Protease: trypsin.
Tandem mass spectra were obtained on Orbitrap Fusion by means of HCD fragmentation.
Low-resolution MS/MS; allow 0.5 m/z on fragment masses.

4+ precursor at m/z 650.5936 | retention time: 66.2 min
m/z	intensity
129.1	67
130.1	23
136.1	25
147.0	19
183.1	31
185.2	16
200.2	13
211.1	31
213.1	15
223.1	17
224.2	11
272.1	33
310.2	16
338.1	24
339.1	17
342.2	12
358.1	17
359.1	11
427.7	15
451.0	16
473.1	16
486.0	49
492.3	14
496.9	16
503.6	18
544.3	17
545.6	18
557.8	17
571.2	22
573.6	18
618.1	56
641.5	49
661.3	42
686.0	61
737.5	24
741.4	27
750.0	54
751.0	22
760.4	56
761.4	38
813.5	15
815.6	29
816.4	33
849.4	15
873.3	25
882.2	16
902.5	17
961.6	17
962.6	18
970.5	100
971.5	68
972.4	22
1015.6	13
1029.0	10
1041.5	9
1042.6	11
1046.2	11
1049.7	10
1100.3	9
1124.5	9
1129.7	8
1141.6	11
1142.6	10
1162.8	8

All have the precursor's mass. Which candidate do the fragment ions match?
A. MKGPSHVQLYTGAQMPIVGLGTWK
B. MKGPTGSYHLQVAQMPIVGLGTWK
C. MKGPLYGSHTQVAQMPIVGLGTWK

MKGPSHVQLYTGAQMPIVGLGTWK, listed as A.

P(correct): 0.99
Explained peaks: 970.5 = y9, 971.5 = y9 isotope, 129.1 = y1-H2O, 686.0 = b13 2+, 760.4 = y7, 750.0 = b14 2+, 486.0 = y9 2+, 661.3 = y6, 815.6 = b15 2+, 136.1 = Y immonium, 873.3 = y8, 737.5 = b7, 147.0 = y1, 473.1 = y4-H2O or a5, 1046.2 = b20-H2O 2+, 1141.6 = b10, 1142.6 = b10 isotope, 1124.5 = b10-NH3